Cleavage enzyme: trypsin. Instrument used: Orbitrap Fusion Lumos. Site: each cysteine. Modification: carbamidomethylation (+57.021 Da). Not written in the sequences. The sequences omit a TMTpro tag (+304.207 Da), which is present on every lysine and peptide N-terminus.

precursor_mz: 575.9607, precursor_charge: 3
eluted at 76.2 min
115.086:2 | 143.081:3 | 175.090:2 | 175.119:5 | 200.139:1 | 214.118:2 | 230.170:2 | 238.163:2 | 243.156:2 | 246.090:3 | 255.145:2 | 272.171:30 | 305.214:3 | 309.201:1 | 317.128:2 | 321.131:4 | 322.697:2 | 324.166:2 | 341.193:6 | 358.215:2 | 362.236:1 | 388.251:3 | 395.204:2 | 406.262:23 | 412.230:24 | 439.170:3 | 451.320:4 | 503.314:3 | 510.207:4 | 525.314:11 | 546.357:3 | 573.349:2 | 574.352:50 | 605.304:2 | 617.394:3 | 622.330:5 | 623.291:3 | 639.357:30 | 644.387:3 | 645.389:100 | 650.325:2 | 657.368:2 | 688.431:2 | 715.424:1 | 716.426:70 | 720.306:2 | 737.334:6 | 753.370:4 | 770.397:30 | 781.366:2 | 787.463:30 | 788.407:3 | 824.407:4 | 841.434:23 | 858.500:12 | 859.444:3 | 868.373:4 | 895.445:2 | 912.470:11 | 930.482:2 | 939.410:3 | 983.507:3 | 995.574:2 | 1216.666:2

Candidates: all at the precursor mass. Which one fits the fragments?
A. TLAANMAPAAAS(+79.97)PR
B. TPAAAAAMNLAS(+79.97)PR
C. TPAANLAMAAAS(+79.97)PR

Answer: B, TPAAAAAMNLAS(+79.97)PR. Compare the matched b and y ions: 6 for A, 16 for B and 9 for C.

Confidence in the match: 99%
Fragment assignments:
mz,ion
175.119,y1
272.171,y2
439.170,y3
510.207,y4
623.291,y5
737.334,y6
868.373,y7
939.410,y8
406.262,b1
503.314,b2
574.352,b3
645.389,b4
716.426,b5
787.463,b6
858.500,b7
1216.666,b10
255.145,y2-NH3
341.193,y3-H3PO4
412.230,y4-H3PO4
525.314,y5-H3PO4
639.357,y6-H3PO4
720.306,y6-NH3
770.397,y7-H3PO4
841.434,y8-H3PO4
912.470,y9-H3PO4
983.507,y10-H3PO4
546.357,a3
617.394,a4
688.431,a5
115.086,internal AA-CO
143.081,internal AA
214.118,internal AAA
246.090,internal MN
317.128,internal AMN
305.214,cleaved tag